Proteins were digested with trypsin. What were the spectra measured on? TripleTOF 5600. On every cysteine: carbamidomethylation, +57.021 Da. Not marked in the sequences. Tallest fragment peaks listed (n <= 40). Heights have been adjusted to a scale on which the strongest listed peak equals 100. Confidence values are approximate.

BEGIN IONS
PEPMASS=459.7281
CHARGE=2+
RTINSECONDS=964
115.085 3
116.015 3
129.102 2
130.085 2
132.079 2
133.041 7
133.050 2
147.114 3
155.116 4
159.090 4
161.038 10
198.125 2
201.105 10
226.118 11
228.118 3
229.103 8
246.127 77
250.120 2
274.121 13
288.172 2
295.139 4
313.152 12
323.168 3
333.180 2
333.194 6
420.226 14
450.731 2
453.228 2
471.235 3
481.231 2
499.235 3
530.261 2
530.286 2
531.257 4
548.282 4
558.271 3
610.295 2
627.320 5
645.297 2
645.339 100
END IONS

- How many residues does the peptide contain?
  Residue count: 7.

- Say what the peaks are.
  129.102	y1-H2O
130.085	y1-NH3
133.041	a1
147.114	y1
159.090	immonium W
198.125	int(PQ-CO)
226.118	int(PQ)
246.127	a2
274.121	b2
295.139	int(PQS-H2O)
313.152	int(PQS)
323.168	y5++
333.194	y2
420.226	y3
450.731	prec-H2O++
481.231	b4-H2O
499.235	b4
531.257	y4-NH3
548.282	y4
627.320	y5-H2O
645.339	y5

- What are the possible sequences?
  CIPQSWK
Confidence in the match: 99%

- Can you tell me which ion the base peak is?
  It is y5 at m/z 645.339: the last 5 residues (PQSWK), charge 1+.

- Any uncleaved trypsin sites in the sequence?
  No site was missed.